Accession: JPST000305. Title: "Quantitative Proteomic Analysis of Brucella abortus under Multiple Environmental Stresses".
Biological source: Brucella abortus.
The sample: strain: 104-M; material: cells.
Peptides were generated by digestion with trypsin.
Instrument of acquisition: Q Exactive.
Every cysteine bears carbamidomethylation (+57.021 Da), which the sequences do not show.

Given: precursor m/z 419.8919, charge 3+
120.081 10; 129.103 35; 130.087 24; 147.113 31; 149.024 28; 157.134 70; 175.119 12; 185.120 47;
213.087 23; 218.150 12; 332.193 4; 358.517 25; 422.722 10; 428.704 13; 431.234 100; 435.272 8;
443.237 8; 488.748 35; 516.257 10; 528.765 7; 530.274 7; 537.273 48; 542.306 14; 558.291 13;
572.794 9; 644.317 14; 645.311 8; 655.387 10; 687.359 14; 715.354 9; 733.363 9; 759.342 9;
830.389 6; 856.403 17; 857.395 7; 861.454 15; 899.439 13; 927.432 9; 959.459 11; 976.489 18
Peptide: LAPDFRPENAK
Posterior probability: 0.99
PTMs: none | Formula: C56H88N16O17 | Mass error: +2.0 ppm | Share of listed intensity explained: 67% | Backbone bonds with an ion: 8 of 10 | Protein match: Valine--tRNA ligase (valS, Q57DG5) | Location: 622-632 | Species: Brucella abortus | Measured neutral mass: 1256.654 Da | Residues whose order the peaks leave open: F5-R6, P7-E8
What each peak is: y7++ = 431.234, a2 = 157.134, y9++ = 537.273, y8++ = 488.748, y1-H2O = 129.103, y1 = 147.113, y9+++ = 358.517, y1-NH3 = 130.087, internal PD = 213.087, y8 = 976.489, y7 = 861.454, y5 = 558.291, y2 = 218.150, y8-NH3 = 959.459, y7-NH3++ = 422.722, imm F = 120.081, internal PDFR = 516.257, y10++ = 572.794, y9-NH3++ = 528.765, internal FRPE = 530.274, y3 = 332.193